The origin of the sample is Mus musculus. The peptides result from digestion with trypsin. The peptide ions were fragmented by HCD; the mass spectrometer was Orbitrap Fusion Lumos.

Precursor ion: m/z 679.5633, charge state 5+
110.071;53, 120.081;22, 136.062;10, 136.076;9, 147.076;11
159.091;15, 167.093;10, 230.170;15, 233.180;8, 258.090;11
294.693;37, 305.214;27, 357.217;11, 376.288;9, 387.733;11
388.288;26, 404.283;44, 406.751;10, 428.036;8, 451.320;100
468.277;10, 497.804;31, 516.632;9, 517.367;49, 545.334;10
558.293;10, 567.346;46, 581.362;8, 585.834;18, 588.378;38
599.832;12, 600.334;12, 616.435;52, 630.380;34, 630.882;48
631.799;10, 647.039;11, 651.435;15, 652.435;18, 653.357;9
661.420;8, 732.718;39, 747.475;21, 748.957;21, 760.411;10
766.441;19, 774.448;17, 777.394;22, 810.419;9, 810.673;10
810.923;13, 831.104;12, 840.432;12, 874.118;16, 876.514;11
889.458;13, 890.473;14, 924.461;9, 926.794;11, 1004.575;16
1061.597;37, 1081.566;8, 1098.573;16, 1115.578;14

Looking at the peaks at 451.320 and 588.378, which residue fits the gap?
The residue mass of histidine (H) is 137.059, which matches the gap of 137.058.

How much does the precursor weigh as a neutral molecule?
A neutral mass of 3392.780 Da follows from (m/z − 1.00728) × 5.

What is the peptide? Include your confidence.
1) (+304.21)-VLVMEGAGHPC(+57.02)YLDK(+304.21)PDEWHK(+304.21), probability 0.99

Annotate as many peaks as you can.
110.071 H immonium; 136.076 Y immonium; 159.091 W immonium; 258.090 int. PC(+57.02); 294.693 y2^2; 305.214 tag ion; 376.288 a1; 387.733 y3^2; 404.283 b1; 451.320 y1; 516.632 y7^3; 517.367 b2; 558.293 y6^2; 588.378 y2; 599.832 b9^2; 600.334 b9^2 M+1; 616.435 b3; 661.420 int. LDK(+304.21); 732.718 y12^3; 747.475 b4; 760.411 b15^3; 831.104 b17^3; 874.118 b18^3; 876.514 b5; 926.794 y18^3; 1004.575 b7; 1061.597 b8; 1081.566 int. PC(+57.02)YLDK(+304.21); 1098.573 y12^2; 1115.578 y6

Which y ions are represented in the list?
y1, y2, y3, y6, y7, y12 and y18.

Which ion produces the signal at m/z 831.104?
The m/z 831.104 peak is b17^3, meaning the first 17 residues (VLVMEGAGHPCYLDKPD), charge 3+.